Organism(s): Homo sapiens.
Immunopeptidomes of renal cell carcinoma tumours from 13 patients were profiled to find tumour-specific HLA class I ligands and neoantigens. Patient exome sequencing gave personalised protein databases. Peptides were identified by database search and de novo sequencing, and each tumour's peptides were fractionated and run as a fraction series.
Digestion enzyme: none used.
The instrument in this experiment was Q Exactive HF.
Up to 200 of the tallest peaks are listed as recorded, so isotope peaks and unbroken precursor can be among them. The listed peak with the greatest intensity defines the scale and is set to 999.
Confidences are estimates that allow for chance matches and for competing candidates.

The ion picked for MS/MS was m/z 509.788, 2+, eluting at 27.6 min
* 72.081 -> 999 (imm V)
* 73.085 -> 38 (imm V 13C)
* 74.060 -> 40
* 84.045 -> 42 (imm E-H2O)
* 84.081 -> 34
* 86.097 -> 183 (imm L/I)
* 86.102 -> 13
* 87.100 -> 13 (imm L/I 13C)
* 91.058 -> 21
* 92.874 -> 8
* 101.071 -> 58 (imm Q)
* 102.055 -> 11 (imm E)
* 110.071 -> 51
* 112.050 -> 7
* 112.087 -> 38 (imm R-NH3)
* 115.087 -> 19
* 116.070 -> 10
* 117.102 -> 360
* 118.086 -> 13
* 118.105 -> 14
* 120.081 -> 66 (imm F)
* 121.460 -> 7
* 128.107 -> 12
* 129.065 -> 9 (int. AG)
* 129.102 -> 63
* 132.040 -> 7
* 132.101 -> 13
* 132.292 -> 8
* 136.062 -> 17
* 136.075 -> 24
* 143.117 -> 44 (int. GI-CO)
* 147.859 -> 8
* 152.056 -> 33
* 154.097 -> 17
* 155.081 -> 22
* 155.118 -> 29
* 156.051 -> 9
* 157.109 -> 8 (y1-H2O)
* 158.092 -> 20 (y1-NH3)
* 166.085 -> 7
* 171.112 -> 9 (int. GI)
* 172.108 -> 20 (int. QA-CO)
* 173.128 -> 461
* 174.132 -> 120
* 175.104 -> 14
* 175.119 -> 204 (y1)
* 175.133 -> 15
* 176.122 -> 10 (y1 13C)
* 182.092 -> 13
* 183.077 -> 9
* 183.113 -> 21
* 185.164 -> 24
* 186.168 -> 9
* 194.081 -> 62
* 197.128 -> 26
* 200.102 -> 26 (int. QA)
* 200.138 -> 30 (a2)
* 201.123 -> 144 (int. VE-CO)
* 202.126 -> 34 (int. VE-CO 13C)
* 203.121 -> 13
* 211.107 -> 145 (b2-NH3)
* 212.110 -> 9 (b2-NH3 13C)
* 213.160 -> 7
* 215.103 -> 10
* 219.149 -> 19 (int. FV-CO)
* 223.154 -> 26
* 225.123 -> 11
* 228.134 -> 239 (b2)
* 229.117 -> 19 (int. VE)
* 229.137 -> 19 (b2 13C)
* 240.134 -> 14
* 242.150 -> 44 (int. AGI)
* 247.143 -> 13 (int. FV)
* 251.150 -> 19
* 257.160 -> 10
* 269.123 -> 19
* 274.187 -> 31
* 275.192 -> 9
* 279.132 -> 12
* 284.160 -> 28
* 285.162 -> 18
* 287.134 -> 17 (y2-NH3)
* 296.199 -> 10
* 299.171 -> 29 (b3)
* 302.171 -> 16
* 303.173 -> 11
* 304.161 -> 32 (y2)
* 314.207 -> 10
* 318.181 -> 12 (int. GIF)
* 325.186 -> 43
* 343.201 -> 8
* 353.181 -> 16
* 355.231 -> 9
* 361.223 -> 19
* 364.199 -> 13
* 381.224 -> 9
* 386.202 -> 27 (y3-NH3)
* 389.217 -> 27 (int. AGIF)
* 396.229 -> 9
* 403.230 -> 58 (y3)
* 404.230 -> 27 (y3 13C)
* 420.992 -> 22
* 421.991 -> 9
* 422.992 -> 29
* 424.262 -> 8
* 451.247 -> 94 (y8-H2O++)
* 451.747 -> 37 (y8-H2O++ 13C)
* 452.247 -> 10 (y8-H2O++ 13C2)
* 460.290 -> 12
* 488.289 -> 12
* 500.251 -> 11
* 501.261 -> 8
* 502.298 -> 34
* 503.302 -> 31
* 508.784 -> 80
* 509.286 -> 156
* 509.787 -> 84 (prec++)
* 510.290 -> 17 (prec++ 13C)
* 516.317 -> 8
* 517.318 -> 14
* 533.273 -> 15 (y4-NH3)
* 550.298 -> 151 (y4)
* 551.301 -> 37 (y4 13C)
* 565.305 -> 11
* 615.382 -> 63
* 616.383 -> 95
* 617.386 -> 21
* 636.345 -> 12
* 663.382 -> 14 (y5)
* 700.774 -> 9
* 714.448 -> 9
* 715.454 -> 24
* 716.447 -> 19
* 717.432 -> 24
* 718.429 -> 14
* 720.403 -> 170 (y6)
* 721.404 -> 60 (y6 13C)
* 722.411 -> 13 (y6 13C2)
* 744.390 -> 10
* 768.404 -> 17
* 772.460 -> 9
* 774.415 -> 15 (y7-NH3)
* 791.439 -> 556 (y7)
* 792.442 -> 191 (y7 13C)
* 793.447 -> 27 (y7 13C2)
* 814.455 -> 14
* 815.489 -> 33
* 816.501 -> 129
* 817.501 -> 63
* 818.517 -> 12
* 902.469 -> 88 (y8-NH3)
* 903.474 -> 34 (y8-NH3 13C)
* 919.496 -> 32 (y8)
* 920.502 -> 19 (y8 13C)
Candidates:
  VQAGIFVER (99%)
PTMs: none
Chemical formula: C46H75N13O13
Monoisotopic mass: 1017.5607 Da
Bond coverage: 8 of 8
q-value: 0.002
Precursor neutral mass: 1017.561 Da
Order not fixed by the main ion series: none